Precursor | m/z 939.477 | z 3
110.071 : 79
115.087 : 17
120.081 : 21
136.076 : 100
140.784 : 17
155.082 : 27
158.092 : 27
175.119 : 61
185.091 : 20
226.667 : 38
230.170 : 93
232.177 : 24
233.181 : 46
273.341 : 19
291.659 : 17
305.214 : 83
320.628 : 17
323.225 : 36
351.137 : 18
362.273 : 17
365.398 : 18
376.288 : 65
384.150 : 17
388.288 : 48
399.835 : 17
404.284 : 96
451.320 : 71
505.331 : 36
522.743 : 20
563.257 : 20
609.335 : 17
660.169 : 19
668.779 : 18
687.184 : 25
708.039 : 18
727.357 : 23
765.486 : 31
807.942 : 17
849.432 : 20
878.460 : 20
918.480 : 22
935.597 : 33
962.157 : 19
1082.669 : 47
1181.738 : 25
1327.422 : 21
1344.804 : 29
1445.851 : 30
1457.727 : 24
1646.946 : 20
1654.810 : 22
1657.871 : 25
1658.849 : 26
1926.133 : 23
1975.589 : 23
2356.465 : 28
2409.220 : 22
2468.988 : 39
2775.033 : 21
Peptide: [TMTpro]-VTM[Oxidation]NDEDMDTYVFAVGTRK[TMTpro]
Chance of being right: 85%
Competing matches: [TMTpro]-VTMNDEDM[Oxidation]DTYVFAVGTRK[TMTpro] 10%
The peaks do not settle the modification site.
Modified residues: a TMTpro tag on the N-terminus, oxidation on M3 and a TMTpro tag on K19
Theoretical neutral mass: 2815.4018 Da
Cleavages seen: 9 of 18
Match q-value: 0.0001
Protein's organism: Homo sapiens
Order not fixed by the main ion series: M3-D9, A14-V15, G16-R18
Annotated peaks, taking the likeliest candidate: y1 at 451.320, y4 at 765.486, y6 at 935.597, y7 at 1082.669, y8 at 1181.738, y9 at 1344.804, y10 at 1445.851, b1 at 404.284, b2 at 505.331, a1 at 376.288, imm(F) at 120.081, imm(Y) at 136.076, tag ion at 305.214

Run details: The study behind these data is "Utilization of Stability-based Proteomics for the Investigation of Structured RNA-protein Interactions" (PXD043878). The sample originates from Homo sapiens. Sample details: strain: LNCaP; material: nuclear lysate. Protease for the digest: trypsin. These are HCD spectra acquired on Orbitrap Exploris 480.